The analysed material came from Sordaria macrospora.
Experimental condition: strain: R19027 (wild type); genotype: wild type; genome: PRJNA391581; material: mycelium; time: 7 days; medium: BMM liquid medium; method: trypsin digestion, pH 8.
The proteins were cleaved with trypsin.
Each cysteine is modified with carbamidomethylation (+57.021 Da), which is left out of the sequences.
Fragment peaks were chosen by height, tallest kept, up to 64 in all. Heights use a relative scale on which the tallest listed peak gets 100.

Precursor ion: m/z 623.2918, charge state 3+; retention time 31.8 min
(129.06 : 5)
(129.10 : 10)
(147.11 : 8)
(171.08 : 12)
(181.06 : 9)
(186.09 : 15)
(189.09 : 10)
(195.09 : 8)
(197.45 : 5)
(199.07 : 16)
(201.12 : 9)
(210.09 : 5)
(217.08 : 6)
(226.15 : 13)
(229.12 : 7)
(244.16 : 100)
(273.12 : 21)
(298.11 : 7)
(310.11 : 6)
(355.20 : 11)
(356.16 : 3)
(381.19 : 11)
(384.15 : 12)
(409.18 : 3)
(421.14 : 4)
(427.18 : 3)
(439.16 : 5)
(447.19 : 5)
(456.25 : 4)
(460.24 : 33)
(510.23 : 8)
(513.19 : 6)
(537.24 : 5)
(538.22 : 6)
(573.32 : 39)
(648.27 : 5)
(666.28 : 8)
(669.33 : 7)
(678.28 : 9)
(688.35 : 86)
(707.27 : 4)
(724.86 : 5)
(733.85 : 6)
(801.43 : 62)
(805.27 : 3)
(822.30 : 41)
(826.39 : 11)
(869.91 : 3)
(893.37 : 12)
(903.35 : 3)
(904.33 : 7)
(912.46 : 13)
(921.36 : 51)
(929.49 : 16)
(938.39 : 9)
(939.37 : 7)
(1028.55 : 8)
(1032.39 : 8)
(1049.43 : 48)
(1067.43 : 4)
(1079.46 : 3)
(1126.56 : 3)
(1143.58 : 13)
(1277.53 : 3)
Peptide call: ESGQEGHDVQIDISEPK (near certain, 99%)
Mods: none | Chemical formula: C77H122N22O32 | Precursor error: -3.2 ppm | Intensity explained: 83% | Source protein: Uncharacterized protein (SMACR_01923, A0A8S8ZCA2) | Residues: 137-153
Ions assigned:
(129.06 : 5) (none)
(129.10 : 10) (y1-H2O)
(147.11 : 8) (y1)
(171.08 : 12) (none)
(181.06 : 9) (none)
(186.09 : 15) (internal-GQ)
(189.09 : 10) (a2)
(195.09 : 8) (internal-GH)
(197.45 : 5) (none)
(199.07 : 16) (b2-H2O)
(201.12 : 9) (internal-IS)
(210.09 : 5) (none)
(217.08 : 6) (b2)
(226.15 : 13) (y2-H2O)
(229.12 : 7) (internal-ID)
(244.16 : 100) (y2)
(273.12 : 21) (internal-SGQ)
(298.11 : 7) (none)
(310.11 : 6) (internal-GHD)
(355.20 : 11) (y3-H2O)
(356.16 : 3) (none)
(381.19 : 11) (none)
(384.15 : 12) (b4-H2O)
(409.18 : 3) (internal-GHDV)
(421.14 : 4) (none)
(427.18 : 3) (none)
(439.16 : 5) (internal-EGHD)
(447.19 : 5) (none)
(456.25 : 4) (y8-H2O 2+)
(460.24 : 33) (y4)
(510.23 : 8) (none)
(513.19 : 6) (b5-H2O)
(537.24 : 5) (none)
(538.22 : 6) (none)
(573.32 : 39) (y5)
(648.27 : 5) (b12 2+)
(666.28 : 8) (none)
(669.33 : 7) (y12 2+)
(678.28 : 9) (none)
(688.35 : 86) (y6)
(707.27 : 4) (b7-H2O)
(724.86 : 5) (y13-H2O 2+)
(733.85 : 6) (y13 2+)
(801.43 : 62) (y7)
(805.27 : 3) (none)
(822.30 : 41) (b8-H2O)
(826.39 : 11) (y15 2+)
(869.91 : 3) (y16 2+)
(893.37 : 12) (none)
(903.35 : 3) (none)
(904.33 : 7) (none)
(912.46 : 13) (y8-NH3)
(921.36 : 51) (b9-H2O)
(929.49 : 16) (y8)
(938.39 : 9) (none)
(939.37 : 7) (b9)
(1028.55 : 8) (y9)
(1032.39 : 8) (none)
(1049.43 : 48) (b10-H2O)
(1067.43 : 4) (b10)
(1079.46 : 3) (none)
(1126.56 : 3) (y10-NH3)
(1143.58 : 13) (y10)
(1277.53 : 3) (b12-H2O)